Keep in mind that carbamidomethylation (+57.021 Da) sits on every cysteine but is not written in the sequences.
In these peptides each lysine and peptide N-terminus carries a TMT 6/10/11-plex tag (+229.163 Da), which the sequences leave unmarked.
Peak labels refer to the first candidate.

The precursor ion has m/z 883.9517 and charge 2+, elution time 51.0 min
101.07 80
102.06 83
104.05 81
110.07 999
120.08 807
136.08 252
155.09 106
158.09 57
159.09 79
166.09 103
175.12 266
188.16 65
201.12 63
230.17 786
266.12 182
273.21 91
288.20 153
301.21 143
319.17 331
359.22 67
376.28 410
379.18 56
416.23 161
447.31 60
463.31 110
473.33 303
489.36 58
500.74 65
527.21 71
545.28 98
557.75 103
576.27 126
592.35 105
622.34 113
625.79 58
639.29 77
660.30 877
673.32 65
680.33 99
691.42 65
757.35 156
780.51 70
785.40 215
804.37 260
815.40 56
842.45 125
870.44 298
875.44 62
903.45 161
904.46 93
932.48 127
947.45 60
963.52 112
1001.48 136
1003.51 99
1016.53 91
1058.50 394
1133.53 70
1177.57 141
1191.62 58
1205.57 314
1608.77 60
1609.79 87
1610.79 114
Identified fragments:
- y_1+, 175.12
- y_3+, 319.17
- y_9+, 963.52
- b_1+, 301.21
- b_3+, 576.27
- b_5+, 804.37
- b_6+, 903.45
- b_7+, 1016.53
- y_1-NH3+, 158.09
- a_1+, 273.21
- p-NH3++, 875.44
- immonium F, 120.08
- tag ion, 230.17
Candidates, best first:
1) ACN[+0.9840]LDVILGFDGSR (very high, 98%)
Molecular formula: C73[13C]4H124N19[15N]O25S | Precursor error: +0.9 ppm | Intensity explained: 29% | Cleavages seen: 7 of 13 | Source protein: Collagen alpha-3(VI) chain (COL6A3, P12111) | Precursor neutral mass: 1765.889 Da

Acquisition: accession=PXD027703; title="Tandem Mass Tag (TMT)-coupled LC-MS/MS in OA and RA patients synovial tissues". The specimen is from Homo sapiens. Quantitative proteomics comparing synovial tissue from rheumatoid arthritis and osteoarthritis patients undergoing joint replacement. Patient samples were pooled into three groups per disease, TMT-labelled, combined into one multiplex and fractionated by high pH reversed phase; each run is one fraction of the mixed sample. The sample: run type: fraction series; material: synovial tissue; mixed groups: rheumatoid arthritis pools and osteoarthritis pools; extract: high pH reversed-phase peptide fraction. Enzymatic digestion was performed using trypsin. These are HCD spectra acquired on Q Exactive.